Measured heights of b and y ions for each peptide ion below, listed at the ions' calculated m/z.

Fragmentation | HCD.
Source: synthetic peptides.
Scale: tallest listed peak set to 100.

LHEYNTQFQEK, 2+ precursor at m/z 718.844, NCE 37
147.113,12 (y1+);
251.150,100 (b2+);
276.155,6 (y2+);
379.677,3 (b6++);
380.193,36 (b3+);
404.214,8 (y3+);
543.256,4 (b4+);
551.282,22 (y4+);
657.299,4 (b5+);
662.302,15 (y10++);
679.341,5 (y5+);
758.347,3 (b6+);
780.389,8 (y6+);
886.405,6 (b7+);
894.432,6 (y7+);
1057.495,13 (y8+);
1186.537,15 (y9+)

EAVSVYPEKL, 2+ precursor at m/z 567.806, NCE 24
132.102,3 (y1+);
201.087,35 (b2+);
260.197,12 (y2+);
300.155,14 (b3+);
325.181,2 (y5++);
374.716,1 (y6++);
387.187,5 (b4+);
389.239,2 (y3+);
418.232,4 (y7++);
467.766,11 (y8++);
486.292,91 (y4+);
649.356,100 (y5+);
748.424,24 (y6+);
835.456,86 (y7+);
875.415,1 (b8+);
934.524,30 (y8+);
1003.509,1 (b9+);
1005.562,3 (y9+)

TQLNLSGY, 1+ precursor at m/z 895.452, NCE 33
182.081,6 (y1+);
230.114,100 (b2+);
239.103,5 (y2+);
326.135,9 (y3+);
343.198,31 (b3+);
439.219,12 (y4+);
457.241,29 (b4+);
570.325,25 (b5+);
657.357,4 (b6+);
666.346,2 (y6+)

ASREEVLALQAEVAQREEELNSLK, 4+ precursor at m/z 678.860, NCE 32
147.113,9 (y1+);
260.197,5 (y2+);
336.669,2 (b6++);
347.229,5 (y3+);
393.211,8 (b7++);
428.730,14 (b8++);
461.272,3 (y4+);
485.272,6 (b9++);
549.301,2 (b10++);
559.296,2 (y9++);
573.263,9 (b5+);
574.356,4 (y5+);
584.820,3 (b11++);
623.325,6 (y10++);
658.844,22 (y11++);
672.331,27 (b6+);
703.398,4 (y6+);
708.378,23 (y12++);
772.899,45 (y13++);
785.415,34 (b7+);
808.418,100 (y14++);
832.441,3 (y7+);
856.452,81 (b8+);
872.447,62 (y15++);
928.989,16 (y16++);
961.484,1 (y8+);
964.508,13 (y17++);
969.536,21 (b9+);
1021.050,1 (y18++);
1097.595,2 (b10+);
1283.659,2 (b23++)

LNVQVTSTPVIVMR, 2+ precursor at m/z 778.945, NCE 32
175.119,8 (y1+);
228.134,79 (b2+);
306.159,5 (y2+);
327.203,25 (b3+);
405.228,7 (y3+);
455.261,12 (b4+);
518.312,4 (y4+);
554.330,6 (b5+);
714.433,41 (y6+);
815.481,22 (y7+);
902.513,38 (y8+);
1003.560,100 (y9+);
1102.629,59 (y10+);
1230.688,37 (y11+)

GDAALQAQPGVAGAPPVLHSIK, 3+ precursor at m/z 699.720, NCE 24
147.113,2 (y1+);
173.056,2 (b2+);
244.093,31 (b3+);
260.197,1 (y2+);
315.130,54 (b4+);
347.229,3 (y3+);
397.250,2 (y7++);
428.214,49 (b5+);
445.777,70 (y8++);
481.295,4 (y9++);
484.288,3 (y4+);
509.806,5 (y10++);
545.324,12 (y11++);
556.273,21 (b6+);
597.372,2 (y5+);
623.369,2 (y13++);
627.310,16 (b7+);
671.896,100 (y14++);
735.925,26 (y15++);
755.368,16 (b8+);
771.444,58 (y16++);
793.493,10 (y7+);
835.473,71 (y17++);
890.546,69 (y8+);
892.015,43 (y18++);
909.442,5 (b10+);
927.533,8 (y19++);
961.583,4 (y9+);
963.052,2 (y20++);
1008.511,7 (b11+);
1018.604,19 (y10+);
1079.548,2 (b12+);
1089.641,15 (y11+);
1136.569,4 (b13+);
1207.607,7 (b14+);
1245.731,1 (y13+);
1342.784,13 (y14+)

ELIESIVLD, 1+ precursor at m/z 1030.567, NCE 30
243.134,100 (b2+);
247.129,12 (y2+);
356.218,49 (b3+);
485.261,34 (b4+);
572.293,42 (b5+);
685.377,21 (b6+)

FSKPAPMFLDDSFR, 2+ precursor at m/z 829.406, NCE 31
175.119,4 (y1+);
235.108,3 (b2+);
363.203,5 (b3+);
409.219,15 (y3+);
460.255,2 (b4+);
524.246,12 (y4+);
531.293,4 (b5+);
564.263,22 (y9++);
599.782,2 (y10++);
639.273,4 (y5+);
648.308,7 (y11++);
712.356,21 (y12++);
752.357,5 (y6+);
755.872,2 (y13++);
899.426,9 (y7+);
1030.466,4 (y8+);
1127.519,45 (y9+);
1198.556,11 (y10+);
1249.592,1 (b11+);
1295.609,100 (y11+)